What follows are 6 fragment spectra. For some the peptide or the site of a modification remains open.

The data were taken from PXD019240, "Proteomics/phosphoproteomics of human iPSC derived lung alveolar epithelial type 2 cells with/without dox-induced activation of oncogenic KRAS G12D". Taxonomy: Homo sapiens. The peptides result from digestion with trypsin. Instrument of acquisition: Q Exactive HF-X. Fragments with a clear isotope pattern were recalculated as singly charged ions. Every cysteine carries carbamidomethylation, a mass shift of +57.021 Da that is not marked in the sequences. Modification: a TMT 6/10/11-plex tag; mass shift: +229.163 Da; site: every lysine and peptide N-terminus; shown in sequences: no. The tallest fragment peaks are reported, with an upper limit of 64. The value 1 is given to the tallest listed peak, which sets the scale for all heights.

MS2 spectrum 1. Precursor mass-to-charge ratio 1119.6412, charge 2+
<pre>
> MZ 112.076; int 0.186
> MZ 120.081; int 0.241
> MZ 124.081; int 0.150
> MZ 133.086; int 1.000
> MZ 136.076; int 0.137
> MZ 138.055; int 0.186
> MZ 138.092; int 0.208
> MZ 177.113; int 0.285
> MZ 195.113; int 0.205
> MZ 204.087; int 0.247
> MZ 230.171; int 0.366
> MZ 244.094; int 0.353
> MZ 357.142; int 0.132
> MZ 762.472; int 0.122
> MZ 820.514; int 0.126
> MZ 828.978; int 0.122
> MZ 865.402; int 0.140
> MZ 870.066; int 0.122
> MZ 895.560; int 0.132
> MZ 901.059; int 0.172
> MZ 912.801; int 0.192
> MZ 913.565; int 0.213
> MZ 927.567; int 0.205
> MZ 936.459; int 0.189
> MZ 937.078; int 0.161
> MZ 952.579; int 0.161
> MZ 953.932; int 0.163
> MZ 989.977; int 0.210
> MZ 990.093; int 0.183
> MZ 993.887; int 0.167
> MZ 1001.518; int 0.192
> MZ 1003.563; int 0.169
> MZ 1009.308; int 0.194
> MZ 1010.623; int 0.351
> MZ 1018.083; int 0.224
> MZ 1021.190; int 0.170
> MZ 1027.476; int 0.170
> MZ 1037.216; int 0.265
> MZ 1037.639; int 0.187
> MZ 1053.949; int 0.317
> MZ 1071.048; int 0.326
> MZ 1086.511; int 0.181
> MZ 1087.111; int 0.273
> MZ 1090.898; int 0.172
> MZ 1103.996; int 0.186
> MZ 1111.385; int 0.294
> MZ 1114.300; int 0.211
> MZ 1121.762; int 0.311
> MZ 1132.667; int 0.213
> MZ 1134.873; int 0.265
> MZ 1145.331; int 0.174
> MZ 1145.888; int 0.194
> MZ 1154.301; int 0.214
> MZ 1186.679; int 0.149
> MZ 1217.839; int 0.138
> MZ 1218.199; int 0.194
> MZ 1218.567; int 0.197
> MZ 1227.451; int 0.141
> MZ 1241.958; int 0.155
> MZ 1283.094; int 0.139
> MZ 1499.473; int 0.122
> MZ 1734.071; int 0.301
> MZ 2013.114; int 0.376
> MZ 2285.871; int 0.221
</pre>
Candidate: no reliable match

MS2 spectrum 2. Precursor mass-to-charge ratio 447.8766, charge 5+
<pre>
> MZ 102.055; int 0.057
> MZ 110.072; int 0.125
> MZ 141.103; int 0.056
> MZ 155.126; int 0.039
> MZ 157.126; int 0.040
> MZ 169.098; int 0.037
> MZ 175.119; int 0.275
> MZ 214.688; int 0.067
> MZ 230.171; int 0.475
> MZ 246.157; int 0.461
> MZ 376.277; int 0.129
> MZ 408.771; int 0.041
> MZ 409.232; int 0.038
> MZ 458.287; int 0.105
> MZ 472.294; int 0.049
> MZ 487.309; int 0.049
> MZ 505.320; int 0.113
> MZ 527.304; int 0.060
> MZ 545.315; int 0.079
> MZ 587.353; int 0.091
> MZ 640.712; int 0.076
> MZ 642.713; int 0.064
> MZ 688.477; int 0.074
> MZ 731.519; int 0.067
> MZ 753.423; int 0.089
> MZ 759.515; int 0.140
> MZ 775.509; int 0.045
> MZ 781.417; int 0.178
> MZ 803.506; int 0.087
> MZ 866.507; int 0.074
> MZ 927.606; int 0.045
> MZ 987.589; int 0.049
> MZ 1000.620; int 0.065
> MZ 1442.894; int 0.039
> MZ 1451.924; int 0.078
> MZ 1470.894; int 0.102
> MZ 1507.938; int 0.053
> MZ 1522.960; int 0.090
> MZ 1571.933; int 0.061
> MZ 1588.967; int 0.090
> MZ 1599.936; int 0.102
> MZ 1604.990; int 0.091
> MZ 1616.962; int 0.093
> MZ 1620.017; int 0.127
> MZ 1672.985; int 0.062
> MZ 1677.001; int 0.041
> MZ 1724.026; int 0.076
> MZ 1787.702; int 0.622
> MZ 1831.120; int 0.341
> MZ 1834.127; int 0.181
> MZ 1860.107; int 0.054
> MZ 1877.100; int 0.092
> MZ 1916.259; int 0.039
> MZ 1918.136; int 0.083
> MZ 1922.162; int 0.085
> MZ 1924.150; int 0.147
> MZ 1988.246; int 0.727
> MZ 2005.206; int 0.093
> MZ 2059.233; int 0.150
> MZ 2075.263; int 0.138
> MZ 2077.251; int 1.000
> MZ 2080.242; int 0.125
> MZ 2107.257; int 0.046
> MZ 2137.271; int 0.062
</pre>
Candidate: no confident match

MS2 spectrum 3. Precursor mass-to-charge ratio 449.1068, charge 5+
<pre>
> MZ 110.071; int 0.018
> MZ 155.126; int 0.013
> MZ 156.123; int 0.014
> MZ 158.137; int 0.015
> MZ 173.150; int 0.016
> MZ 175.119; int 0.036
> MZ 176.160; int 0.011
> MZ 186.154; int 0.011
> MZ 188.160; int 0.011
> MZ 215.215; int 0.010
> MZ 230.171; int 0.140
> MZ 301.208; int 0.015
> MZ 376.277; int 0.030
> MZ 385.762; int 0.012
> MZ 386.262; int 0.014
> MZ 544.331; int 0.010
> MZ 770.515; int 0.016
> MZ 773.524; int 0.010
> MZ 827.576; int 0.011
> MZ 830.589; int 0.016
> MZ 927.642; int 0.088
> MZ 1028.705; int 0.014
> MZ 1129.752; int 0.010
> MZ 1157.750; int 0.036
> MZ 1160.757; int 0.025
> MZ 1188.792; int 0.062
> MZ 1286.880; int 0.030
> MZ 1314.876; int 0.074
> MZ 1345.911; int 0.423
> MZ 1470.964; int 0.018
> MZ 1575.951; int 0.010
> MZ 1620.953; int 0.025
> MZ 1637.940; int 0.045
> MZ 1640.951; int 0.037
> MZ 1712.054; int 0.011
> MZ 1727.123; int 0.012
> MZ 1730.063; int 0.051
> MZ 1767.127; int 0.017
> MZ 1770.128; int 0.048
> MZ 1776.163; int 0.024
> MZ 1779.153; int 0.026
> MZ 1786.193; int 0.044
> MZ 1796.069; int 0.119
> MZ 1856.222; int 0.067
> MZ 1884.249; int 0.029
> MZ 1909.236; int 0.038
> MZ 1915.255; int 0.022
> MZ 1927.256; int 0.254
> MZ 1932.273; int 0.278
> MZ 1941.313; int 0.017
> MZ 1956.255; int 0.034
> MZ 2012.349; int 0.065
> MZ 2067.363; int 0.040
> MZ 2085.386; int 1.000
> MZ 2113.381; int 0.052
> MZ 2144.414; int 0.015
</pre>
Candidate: not identified

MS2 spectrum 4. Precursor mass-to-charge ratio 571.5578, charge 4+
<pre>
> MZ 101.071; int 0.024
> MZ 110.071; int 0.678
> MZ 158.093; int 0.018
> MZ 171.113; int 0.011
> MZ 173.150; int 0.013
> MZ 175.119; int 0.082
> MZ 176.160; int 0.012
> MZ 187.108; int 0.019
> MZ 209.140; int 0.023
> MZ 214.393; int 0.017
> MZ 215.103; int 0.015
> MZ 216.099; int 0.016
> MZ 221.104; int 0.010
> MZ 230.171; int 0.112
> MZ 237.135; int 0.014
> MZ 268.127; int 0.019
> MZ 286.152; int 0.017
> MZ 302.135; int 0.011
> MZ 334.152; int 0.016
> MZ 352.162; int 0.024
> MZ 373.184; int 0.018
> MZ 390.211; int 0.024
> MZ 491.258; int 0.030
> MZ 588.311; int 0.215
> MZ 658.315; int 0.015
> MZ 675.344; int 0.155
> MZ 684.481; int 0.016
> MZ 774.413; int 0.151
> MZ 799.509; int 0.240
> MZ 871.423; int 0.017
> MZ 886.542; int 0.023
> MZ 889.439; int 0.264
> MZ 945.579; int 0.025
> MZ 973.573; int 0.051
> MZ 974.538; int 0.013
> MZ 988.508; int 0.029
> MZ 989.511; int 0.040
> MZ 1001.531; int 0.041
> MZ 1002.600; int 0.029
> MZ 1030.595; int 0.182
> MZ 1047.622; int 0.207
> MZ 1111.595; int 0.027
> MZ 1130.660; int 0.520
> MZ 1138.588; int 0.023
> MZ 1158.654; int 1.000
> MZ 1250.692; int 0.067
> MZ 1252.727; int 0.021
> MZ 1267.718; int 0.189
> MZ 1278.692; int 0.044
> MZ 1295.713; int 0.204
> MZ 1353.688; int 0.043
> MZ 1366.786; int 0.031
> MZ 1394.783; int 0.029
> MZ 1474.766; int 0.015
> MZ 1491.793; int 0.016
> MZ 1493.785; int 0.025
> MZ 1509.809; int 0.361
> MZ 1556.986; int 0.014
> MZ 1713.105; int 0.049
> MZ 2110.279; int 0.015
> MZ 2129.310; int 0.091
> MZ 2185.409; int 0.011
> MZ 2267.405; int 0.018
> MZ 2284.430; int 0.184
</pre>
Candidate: unknown

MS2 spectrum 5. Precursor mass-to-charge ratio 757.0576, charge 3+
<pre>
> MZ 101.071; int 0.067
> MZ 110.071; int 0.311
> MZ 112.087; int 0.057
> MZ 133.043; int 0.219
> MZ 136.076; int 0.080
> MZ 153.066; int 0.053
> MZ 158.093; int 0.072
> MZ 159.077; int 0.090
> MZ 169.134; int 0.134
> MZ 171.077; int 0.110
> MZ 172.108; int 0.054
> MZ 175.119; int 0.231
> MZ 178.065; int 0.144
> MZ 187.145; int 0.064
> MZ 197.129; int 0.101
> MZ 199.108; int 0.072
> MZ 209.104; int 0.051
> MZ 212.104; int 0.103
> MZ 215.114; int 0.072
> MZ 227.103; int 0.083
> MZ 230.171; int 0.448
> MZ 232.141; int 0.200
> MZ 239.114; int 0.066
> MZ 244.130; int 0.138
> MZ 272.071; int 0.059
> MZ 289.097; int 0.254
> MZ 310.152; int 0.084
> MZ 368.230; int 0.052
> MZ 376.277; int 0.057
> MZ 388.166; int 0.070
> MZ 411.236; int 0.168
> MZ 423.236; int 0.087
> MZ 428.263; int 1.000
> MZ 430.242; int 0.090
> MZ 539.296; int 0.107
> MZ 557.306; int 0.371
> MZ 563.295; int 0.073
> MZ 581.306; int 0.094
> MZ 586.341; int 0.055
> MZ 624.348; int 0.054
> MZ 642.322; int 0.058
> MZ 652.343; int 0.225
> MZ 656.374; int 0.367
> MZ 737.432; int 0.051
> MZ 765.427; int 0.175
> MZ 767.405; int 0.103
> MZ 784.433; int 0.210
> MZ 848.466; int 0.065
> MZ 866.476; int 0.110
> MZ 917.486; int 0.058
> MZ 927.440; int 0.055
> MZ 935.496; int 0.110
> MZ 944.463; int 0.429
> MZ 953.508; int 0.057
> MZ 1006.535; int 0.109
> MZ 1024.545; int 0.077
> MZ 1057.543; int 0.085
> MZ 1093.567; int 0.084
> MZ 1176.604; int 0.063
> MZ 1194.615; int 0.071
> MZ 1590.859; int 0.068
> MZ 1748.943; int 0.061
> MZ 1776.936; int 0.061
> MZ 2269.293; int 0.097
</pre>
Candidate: not identified

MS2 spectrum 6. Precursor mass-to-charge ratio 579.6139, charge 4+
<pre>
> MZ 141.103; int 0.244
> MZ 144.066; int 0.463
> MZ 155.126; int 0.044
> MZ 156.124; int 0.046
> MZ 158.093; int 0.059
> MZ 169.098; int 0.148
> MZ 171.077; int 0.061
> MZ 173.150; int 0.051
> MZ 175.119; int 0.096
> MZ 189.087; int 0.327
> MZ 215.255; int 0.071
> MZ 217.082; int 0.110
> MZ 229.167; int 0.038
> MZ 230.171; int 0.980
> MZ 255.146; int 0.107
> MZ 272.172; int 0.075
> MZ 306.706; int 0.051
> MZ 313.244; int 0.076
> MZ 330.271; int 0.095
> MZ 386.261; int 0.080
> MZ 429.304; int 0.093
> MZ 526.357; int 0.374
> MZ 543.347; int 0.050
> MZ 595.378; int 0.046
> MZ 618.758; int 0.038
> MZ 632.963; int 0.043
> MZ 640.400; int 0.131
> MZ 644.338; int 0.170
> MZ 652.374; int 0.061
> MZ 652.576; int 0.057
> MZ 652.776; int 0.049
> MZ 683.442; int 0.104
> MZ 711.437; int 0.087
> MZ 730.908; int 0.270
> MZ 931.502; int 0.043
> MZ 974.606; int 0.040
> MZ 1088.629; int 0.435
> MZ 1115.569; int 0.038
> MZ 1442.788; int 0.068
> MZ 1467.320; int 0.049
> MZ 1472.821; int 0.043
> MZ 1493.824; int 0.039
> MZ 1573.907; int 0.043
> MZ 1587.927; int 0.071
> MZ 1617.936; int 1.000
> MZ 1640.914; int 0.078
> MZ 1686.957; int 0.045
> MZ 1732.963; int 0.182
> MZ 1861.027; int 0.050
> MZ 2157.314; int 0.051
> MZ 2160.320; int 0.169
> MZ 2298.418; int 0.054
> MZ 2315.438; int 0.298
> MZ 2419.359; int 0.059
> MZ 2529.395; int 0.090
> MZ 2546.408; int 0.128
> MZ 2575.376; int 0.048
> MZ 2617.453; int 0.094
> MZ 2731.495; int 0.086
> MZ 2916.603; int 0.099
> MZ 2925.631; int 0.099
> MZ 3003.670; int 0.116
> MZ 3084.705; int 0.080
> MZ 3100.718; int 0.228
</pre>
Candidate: no reliable match